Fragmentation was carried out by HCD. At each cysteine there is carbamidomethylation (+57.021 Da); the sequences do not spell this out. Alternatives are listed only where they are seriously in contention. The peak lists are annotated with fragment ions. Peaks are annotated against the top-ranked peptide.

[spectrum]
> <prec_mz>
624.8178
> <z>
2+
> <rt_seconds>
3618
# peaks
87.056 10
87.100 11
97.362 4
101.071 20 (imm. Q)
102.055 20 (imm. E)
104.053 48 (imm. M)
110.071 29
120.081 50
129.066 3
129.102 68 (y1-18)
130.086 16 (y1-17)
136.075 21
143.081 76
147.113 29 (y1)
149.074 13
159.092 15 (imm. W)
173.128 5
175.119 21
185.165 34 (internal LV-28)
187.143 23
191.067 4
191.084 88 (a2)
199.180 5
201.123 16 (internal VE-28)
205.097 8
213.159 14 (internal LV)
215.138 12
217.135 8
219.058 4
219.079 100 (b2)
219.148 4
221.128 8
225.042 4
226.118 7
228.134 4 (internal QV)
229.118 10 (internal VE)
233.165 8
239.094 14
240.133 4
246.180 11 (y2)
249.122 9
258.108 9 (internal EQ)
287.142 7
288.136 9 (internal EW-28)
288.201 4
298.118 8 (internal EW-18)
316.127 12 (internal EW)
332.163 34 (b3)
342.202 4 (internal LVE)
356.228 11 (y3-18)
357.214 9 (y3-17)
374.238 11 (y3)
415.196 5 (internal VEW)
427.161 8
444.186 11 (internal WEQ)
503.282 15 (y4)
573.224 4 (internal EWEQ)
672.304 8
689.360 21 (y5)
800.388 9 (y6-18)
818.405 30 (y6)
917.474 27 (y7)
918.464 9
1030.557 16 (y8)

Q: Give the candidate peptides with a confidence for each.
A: SMLVEWEQVK (0.99)